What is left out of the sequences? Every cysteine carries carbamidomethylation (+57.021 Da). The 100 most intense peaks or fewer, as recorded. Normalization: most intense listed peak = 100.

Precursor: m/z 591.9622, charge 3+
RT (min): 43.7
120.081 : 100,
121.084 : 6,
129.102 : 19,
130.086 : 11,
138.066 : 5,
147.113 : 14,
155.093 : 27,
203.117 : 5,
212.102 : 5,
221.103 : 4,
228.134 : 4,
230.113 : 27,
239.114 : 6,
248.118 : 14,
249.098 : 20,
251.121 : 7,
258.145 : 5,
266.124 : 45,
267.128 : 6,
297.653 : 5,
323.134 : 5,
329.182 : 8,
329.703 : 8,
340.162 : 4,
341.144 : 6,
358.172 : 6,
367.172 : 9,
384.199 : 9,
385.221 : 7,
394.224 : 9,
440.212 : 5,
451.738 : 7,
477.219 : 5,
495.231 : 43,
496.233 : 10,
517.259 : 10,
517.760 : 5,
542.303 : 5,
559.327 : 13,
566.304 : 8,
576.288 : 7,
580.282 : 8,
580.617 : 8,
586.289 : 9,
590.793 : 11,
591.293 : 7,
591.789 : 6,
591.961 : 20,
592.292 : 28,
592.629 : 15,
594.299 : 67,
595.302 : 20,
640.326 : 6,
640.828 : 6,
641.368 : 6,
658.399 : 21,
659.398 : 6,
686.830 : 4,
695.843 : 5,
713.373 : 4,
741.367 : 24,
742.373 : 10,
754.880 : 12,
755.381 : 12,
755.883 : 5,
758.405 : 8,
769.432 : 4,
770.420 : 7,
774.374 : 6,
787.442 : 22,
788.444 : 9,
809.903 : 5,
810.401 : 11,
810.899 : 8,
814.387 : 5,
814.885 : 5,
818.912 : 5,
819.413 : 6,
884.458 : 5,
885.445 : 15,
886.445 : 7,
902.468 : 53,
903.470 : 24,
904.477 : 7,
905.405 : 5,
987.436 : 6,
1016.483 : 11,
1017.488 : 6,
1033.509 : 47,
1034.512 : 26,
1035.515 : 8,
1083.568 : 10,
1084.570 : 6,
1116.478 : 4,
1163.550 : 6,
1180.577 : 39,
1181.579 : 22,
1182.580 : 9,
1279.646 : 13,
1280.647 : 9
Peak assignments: imm(F) = 120.081; imm(F) isotope = 121.084; y1-H2O+ = 129.102; y1-NH3+ = 130.086; y1+ = 147.113; int(QT-H2O) = 212.102; int(QV) = 228.134; int(QT) = 230.113; b4-H2O++ = 239.114; b4++ = 248.118; b2-NH3+ = 249.098; y2-NH3+ = 258.145; b2+ = 266.124; b2+ isotope = 267.128; b5++ = 297.653; int(TQV) = 329.182; y5++ = 329.703; int(QTQ-H2O) = 340.162; int(QTQ) = 358.172; b3+ = 367.172; y6-H2O++ = 385.221; y6++ = 394.224; y7++ = 451.738; b4-H2O+ = 477.219; b4+ = 495.231; b4+ isotope = 496.233; y8++ = 517.259; y8++ isotope = 517.760; y4-NH3+ = 542.303; y4+ = 559.327; a5+ = 566.304; b5-H2O+ = 576.288; precursor-NH3+++ = 586.289; precursor+++ = 591.961; precursor+++ isotope = 592.292; precursor+++ 2nd isotope = 592.629; b5+ = 594.299; b5+ isotope = 595.302; y10++ = 640.326; y10++ isotope = 640.828; y5-NH3+ = 641.368; y5+ = 658.399; y5+ isotope = 659.398; y11-NH3++ = 695.843; a6+ = 713.373; b6+ = 741.367; b6+ isotope = 742.373; y12++ = 754.880; y12++ isotope = 755.381; y12++ 2nd isotope = 755.883; y6-H2O+ = 769.432; y6-NH3+ = 770.420; y6+ = 787.442; y6+ isotope = 788.444; y13-H2O++ = 809.903; y13-NH3++ = 810.401; y13-NH3++ isotope = 810.899; b13++ = 814.387; b13++ isotope = 814.885; y13++ = 818.912; y13++ isotope = 819.413; y7-H2O+ = 884.458; y7-NH3+ = 885.445; y7-NH3+ isotope = 886.445; y7+ = 902.468; y7+ isotope = 903.470; y7+ 2nd isotope = 904.477; b8+ = 987.436; y8-NH3+ = 1016.483; y8-NH3+ isotope = 1017.488; y8+ = 1033.509; y8+ isotope = 1034.512; y8+ 2nd isotope = 1035.515; b9+ = 1116.478; y9-NH3+ = 1163.550; y9+ = 1180.577; y9+ isotope = 1181.579; y9+ 2nd isotope = 1182.580; y10+ = 1279.646; y10+ isotope = 1280.647
Putative IDs: {"HQTQVFMDEVRQQK": "firm"}
Mods: none
Bond coverage: 11 of 13
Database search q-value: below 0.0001
From protein: Eukaryotic translation initiation factor 3 subunit L (LOC113496841, A0A7E5VUJ5)
Protein's organism: Trichoplusia ni
Measured neutral mass: 1772.865 Da
Residues whose order the peaks leave open: R11-Q13

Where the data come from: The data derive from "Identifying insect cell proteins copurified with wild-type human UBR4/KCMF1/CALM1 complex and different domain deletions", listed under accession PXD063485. Origin (species): Trichoplusia ni. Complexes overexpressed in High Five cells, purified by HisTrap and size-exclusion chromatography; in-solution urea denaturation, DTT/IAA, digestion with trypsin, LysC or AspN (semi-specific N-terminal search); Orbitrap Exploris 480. Sample conditions: strain: High Five cells; material: purified recombinant human UBR4/KCMF1/CALM1 complex with copurified insect proteins; extract: HisTrap affinity and size-exclusion purification. Digestion: trypsin. Fragmentation by HCD; spectra measured on Orbitrap Exploris 480.